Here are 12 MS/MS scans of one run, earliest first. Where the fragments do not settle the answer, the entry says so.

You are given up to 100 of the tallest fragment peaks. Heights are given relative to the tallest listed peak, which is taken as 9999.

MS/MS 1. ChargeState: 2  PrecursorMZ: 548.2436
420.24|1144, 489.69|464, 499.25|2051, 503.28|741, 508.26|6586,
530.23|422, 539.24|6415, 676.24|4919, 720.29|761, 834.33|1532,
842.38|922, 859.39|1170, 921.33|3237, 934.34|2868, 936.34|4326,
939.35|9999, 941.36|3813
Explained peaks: y6 676.24; b1 420.24; b3 720.29; b5 834.33; parent-H3PO4²⁺ 499.25; parent-H2O²⁺ 539.24
Candidates:
  [+304.2071]-DGY[+79.9663]GGSR 50%
Neutral mass: 1094.473 Da

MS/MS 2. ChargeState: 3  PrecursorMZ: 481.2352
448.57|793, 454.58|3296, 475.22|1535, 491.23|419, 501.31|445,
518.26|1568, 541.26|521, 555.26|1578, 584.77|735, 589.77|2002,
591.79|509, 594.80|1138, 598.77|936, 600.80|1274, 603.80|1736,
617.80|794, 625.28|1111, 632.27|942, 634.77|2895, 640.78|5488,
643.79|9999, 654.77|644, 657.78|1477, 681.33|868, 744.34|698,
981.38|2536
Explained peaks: y5 518.26; y6 681.33; y8 981.38; b5²⁺ 491.23; b6²⁺ 555.26; b7²⁺ 598.77; b2-NH3 501.31; b3-NH3 744.34; b7-H2O²⁺ 589.77; b8-H2O²⁺ 625.28; parent-H3PO4³⁺ 448.57; parent-H2O³⁺ 475.22
Candidates:
  [+304.2071]-RGY[+79.9663]YGQSAR 95%
Calculated monoisotopic mass: 1440.6836 Da
Neutral mass: 1440.684 Da

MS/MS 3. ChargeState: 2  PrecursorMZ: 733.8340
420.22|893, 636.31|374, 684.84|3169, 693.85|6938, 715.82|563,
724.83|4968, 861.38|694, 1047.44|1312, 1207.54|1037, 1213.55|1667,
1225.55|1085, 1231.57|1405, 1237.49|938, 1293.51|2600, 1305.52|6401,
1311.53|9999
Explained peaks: y4 420.22; b5 861.38; b7 1047.44; parent-H3PO4²⁺ 684.84; parent-H2O²⁺ 724.83
Candidates:
  [+304.2071]-Y[+79.9663]GQGAGEGSTR 60%
Neutral mass: 1465.653 Da

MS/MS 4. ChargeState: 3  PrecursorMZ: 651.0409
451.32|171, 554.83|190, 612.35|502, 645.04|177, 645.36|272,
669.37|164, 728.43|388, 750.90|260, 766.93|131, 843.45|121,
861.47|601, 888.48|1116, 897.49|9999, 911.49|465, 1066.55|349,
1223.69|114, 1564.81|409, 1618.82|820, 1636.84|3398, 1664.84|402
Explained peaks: y1 451.32; y3 728.43; y4 843.45; y8²⁺ 766.93; b5²⁺ 554.83; b6 1223.69; b6²⁺ 612.35; b7²⁺ 669.37; b8²⁺ 750.90; parent-H2O³⁺ 645.04; parent-NH3³⁺ 645.36
Candidates:
  [+304.2071]-NGK[+304.2071]AEDNYK[+304.2071] 90%
Calculated monoisotopic mass: 1950.0992 Da
Neutral mass: 1950.101 Da

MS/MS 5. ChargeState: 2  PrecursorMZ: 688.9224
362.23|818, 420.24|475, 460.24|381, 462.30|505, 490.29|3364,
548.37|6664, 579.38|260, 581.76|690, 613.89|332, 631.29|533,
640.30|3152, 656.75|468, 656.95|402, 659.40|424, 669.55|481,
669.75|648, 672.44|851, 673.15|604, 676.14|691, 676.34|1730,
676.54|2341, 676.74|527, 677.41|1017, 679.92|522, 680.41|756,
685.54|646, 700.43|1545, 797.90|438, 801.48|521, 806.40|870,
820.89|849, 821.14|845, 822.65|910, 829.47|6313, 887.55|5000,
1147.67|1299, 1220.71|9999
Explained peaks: y2 548.37; y3 677.41; y5 887.55; b1 362.23; b2 490.29; b4 700.43; b5 829.47; y3-H2O 659.40; a2 462.30; a4 672.44; a5 801.48; parent-H2O²⁺ 679.92; parent-NH3²⁺ 680.41
Candidates:
  [+304.2071]-GQPLEPK[+304.2071] 60%
Neutral mass: 1375.830 Da

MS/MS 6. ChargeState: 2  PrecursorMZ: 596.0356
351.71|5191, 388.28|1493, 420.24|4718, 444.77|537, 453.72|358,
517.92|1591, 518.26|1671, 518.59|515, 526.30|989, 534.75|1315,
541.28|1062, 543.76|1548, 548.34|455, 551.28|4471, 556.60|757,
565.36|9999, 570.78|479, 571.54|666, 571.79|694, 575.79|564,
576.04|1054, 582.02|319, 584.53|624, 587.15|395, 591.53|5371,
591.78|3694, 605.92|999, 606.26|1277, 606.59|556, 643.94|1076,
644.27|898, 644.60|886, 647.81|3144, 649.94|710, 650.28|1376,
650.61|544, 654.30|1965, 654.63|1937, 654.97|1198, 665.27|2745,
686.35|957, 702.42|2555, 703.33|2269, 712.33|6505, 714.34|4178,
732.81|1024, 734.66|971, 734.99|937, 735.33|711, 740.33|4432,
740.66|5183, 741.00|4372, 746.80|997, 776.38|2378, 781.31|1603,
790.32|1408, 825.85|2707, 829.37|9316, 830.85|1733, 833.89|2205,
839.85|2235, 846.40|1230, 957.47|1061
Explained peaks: no assignments
Candidates: no peptide assigned
Neutral mass: 1190.057 Da

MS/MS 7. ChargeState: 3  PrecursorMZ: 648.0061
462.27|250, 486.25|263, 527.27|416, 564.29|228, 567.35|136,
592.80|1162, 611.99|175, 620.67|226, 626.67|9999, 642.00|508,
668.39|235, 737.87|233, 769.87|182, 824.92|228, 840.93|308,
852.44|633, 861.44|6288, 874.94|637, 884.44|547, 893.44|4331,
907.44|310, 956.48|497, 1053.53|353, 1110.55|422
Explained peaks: y4 462.27; y10²⁺ 564.29; y13²⁺ 769.87; b2 567.35; b3 668.39; b12²⁺ 840.93; b13²⁺ 884.44; y8-NH3 956.48; y9-NH3 1053.53; y9-NH3²⁺ 527.27; y10-NH3 1110.55; y13-CH4SO²⁺ 737.87; parent-CH4SO³⁺ 626.67; parent-H2O³⁺ 642.00
Candidates:
  [+304.2071]-VYTM[+15.9949]GPPREELSSR 90%
Calculated monoisotopic mass: 1940.9951 Da
Neutral mass: 1940.996 Da

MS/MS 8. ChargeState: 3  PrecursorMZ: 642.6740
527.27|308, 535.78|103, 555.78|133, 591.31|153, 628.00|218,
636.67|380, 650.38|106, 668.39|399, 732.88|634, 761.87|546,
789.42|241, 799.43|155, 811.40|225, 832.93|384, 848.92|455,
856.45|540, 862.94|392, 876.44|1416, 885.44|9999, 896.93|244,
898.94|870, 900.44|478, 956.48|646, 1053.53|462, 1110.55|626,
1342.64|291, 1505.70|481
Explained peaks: y5 591.31; y9²⁺ 535.78; y13²⁺ 761.87; b3 668.39; b4 799.43; b5 856.45; b10²⁺ 732.88; b11²⁺ 789.42; b12²⁺ 832.93; y8-NH3 956.48; y9-NH3 1053.53; y9-NH3²⁺ 527.27; y10-NH3 1110.55; y10-NH3²⁺ 555.78; y12-NH3 1342.64; y13-NH3 1505.70; b3-H2O 650.38; parent-H2O³⁺ 636.67
Candidates:
  [+304.2071]-VYTMGPPREELSSR 99%
Calculated monoisotopic mass: 1925.0001 Da
Neutral mass: 1925.000 Da

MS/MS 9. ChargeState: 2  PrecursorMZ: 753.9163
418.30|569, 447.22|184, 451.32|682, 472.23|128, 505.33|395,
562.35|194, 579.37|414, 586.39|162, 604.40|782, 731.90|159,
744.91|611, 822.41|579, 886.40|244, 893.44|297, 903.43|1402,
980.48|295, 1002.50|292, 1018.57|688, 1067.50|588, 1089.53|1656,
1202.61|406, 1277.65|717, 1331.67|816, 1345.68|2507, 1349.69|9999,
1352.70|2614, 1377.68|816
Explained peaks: y7 903.43; y8 1002.50; y9 1089.53; b1 418.30; b2 505.33; b3 604.40; b7 1018.57; y3-NH3 472.23; y7-NH3 886.40; b3-H2O 586.39; parent-H2O²⁺ 744.91
Candidates:
  [+304.2071]-LSVPTSEWQR 90%
Calculated monoisotopic mass: 1505.8163 Da
Neutral mass: 1505.818 Da

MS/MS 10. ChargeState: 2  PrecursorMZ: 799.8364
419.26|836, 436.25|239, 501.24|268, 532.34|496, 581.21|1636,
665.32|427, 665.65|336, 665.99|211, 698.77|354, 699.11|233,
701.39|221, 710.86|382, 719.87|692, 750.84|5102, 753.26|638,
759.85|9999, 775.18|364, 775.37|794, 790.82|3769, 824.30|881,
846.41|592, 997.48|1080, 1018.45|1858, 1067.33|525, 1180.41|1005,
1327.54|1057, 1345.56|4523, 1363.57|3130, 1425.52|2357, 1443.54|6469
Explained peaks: y3 581.21; y5 753.26; y6 824.30; y7 1067.33; y8 1180.41; b1 419.26; b2 532.34; b3 775.37; b4 846.41; b6 1018.45; parent-H3PO4²⁺ 750.84; parent-H2O²⁺ 790.82
Candidates:
  [+304.2071]-NLY[+79.9663]AGDY[+79.9663]YR 55%
  [+304.2071]-NLY[+79.9663]AGDYY[+79.9663]R 45%
Neutral mass: 1597.658 Da

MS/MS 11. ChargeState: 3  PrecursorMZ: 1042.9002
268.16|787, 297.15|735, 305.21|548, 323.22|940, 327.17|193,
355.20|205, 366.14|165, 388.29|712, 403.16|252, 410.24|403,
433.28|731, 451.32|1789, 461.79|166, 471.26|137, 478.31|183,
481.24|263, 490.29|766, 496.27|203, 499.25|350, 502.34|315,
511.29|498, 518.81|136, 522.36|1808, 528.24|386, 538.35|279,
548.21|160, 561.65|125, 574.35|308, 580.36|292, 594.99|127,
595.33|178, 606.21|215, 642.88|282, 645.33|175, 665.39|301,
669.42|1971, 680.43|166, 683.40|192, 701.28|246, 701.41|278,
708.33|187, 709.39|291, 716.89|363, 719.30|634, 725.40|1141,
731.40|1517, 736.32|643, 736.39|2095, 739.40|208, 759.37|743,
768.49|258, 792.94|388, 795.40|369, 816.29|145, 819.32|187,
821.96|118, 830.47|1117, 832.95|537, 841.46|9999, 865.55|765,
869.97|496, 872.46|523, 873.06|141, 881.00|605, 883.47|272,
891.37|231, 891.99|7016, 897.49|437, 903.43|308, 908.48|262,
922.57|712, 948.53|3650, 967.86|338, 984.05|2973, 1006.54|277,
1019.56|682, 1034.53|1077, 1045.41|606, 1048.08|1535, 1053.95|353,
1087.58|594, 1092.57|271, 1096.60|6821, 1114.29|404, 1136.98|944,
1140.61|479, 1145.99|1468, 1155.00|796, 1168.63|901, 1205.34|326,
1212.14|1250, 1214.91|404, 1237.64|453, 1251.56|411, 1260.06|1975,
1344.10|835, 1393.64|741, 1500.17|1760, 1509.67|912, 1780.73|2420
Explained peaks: no assignments
Candidates: none found
Neutral mass: 3125.679 Da

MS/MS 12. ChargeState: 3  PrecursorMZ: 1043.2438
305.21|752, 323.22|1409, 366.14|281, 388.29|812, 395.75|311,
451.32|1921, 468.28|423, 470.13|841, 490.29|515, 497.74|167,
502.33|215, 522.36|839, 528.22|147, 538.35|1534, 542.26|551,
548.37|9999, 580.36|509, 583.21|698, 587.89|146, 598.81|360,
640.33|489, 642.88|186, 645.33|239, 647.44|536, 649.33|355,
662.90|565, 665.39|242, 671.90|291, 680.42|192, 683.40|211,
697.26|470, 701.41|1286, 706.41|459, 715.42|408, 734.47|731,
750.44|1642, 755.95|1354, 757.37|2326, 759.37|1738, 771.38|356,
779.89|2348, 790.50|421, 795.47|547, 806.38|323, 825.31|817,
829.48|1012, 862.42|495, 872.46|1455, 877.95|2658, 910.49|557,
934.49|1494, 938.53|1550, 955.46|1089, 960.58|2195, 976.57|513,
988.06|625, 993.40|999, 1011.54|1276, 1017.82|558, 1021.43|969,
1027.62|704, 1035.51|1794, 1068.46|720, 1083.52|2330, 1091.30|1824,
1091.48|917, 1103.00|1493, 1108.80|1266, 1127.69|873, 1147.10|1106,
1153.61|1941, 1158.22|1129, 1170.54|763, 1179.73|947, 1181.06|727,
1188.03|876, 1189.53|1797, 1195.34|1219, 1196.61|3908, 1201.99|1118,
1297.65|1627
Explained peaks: y1 451.32; y2 522.36; y4 795.47; y5 910.49; y6 1011.54; y8 1153.61; b4 750.44; b6 960.58; y15-NH3²⁺ 934.49; whole tag 305.21
Candidates:
  [+304.2071]-AQFVPLPVSVSVEFAVAATDC[+57.0215]IAK[+304.2071] 90%
Calculated monoisotopic mass: 3126.7284 Da
Neutral mass: 3126.710 Da

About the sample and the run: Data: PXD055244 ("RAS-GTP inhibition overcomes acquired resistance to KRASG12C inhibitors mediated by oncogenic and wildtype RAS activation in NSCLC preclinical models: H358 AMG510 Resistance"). Species sampled: Homo sapiens. The sample: strain: NCI-H358; material: cells; mixed: parental and AMG510-resistant cells, untreated or AMG510-treated, 3 replicates each. The digesting enzyme was trypsin. The mass spectrometer was Q Exactive.